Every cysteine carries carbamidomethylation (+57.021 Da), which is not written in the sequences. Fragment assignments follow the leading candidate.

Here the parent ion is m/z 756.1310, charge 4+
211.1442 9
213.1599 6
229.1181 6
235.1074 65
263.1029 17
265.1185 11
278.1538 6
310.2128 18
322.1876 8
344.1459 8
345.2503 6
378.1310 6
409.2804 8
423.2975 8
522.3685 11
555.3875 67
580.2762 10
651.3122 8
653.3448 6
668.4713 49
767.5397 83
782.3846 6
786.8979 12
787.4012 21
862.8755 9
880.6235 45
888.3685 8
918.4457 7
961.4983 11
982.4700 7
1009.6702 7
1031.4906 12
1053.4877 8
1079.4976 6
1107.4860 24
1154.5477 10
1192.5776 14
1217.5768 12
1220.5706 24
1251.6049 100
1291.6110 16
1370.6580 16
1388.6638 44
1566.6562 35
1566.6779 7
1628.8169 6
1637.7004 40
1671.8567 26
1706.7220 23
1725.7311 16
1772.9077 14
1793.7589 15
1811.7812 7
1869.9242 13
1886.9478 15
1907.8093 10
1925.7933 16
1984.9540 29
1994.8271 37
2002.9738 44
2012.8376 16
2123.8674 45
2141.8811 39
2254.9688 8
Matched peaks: {"211.1442": "int(LP)", "213.1599": "int(IV)", "229.1181": "b2+", "235.1074": "int(FD-CO)", "263.1029": "int(FD)", "310.2128": "int(VLP)", "322.1876": "int(HIA)", "344.1459": "b3+", "345.2503": "y3+", "409.2804": "int(PLVV)", "423.2975": "int(IVLP)", "555.3875": "y5+", "580.2762": "b5+", "651.3122": "b6+", "668.4713": "y6+", "767.5397": "y7+", "862.8755": "b16++", "880.6235": "y8+", "1009.6702": "y9+", "1079.4976": "a10+", "1107.4860": "b10+", "1192.5776": "a11+", "1220.5706": "b11+", "1291.6110": "b12+", "1388.6638": "b26++", "1566.6562": "b14+", "1637.7004": "b15+", "1706.7220": "b16-H2O+", "1793.7589": "b17-H2O+", "1811.7812": "b17+", "1907.8093": "b18-H2O+", "1925.7933": "b18+", "1994.8271": "b19-H2O+", "2012.8376": "b19+", "2123.8674": "b20-H2O+", "2141.8811": "b20+", "2254.9688": "b21+"}
Interpretation: VEDVHAFDGHIACDASSNSEIVLPLVVK [very high, 99%]
PTMs: only the fixed ones
Elemental formula: C132H209N35O44S
Calculated monoisotopic mass: 3020.4913 Da
Precursor error: +1.2 ppm
Matched intensity: 66%
Bonds covered: 19 of 27
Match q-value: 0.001
Measured neutral mass: 3020.495 Da
Order not fixed by the main ion series: V1-E2, V4-H5, F7-H10, C13-D14, P24-L25, V27-K28

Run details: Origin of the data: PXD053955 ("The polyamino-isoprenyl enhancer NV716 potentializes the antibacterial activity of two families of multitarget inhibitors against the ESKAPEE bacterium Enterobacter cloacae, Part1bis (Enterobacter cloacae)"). The sample was obtained from Enterobacter cloacae. The sample: strain: ATCC 23355; material: cell lysate; extract: streptavidin enrichment of click-labelled proteins. Cleaved with trypsin. The spectra were recorded on Q Exactive Plus. Fragment peaks have been charge-reduced to 1+ wherever their charge could be determined.